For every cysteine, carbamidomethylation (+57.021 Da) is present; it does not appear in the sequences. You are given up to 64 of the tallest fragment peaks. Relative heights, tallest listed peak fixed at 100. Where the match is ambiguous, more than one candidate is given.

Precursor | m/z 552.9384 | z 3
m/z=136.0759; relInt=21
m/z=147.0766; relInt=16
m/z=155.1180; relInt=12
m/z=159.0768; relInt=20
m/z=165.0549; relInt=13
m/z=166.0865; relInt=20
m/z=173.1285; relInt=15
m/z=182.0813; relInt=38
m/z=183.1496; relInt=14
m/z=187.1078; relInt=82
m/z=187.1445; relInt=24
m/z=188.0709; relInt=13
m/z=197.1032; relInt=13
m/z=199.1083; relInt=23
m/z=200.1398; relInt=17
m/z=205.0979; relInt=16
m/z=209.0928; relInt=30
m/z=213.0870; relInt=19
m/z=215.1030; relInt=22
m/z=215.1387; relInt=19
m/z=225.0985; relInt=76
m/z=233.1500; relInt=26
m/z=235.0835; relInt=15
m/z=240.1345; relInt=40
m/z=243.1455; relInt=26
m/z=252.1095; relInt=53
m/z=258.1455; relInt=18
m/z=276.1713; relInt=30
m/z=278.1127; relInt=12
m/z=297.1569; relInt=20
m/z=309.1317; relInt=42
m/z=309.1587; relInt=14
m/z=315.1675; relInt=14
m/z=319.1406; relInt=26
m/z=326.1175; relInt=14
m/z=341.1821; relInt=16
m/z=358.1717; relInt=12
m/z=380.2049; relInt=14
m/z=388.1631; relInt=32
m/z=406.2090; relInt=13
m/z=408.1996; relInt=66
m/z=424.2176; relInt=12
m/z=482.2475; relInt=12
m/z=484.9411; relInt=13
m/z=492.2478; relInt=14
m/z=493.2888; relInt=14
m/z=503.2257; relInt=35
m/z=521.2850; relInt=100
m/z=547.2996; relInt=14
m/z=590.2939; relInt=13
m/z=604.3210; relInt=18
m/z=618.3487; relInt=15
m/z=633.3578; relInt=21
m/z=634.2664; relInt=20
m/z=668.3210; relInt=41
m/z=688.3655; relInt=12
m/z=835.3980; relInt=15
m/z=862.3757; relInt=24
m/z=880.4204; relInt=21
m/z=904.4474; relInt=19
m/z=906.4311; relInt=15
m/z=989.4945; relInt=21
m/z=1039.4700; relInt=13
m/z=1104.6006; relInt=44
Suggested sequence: NHGVIM[+15.9949]ADANKEQTL - 0.99
Modified residues: oxidation on M6; Chemical formula: C68H113N21O25S; Error: -0.2 ppm; Matched intensity: 29%; Cleavages seen: 7 of 14; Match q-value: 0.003; Protein: Probable methylmalonate-semialdehyde/malonate-semialdehyde dehydrogenase [acylating], mitochondrial (alh-8, P52713); Protein positions: 278-292; Peptide ends: one end was not made by the enzyme
Fragment assignments:
* 215.1387 = y_2-18
* 233.1500 = y_2
* 235.0835 = b_2-17
* 252.1095 = b_2
* 309.1317 = b_3
* 380.2049 = a_4
* 408.1996 = b_4
* 493.2888 = a_5
* 521.2850 = b_5
* 604.3210 = b_6-64
* 618.3487 = y_5
* 668.3210 = b_6
* 989.4945 = y_9
* 1039.4700 = b_10

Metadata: Sample species: Caenorhabditis elegans. Sample details: strain: syp-4::ha(ie29); gfp::cosa-1(meIs8); genotype: HA-tagged SYP-4, GFP-tagged COSA-1; material: meiotic nuclei from germline; time: young adult (48 hours after L1); medium: peptone-enriched nematode growth medium with E. coli OP50; treatment: bait: anti-HA antibody (SYP-4::HA); extract: anti-HA immunoprecipitation, in-gel digestion. Cleaved with chymotrypsin.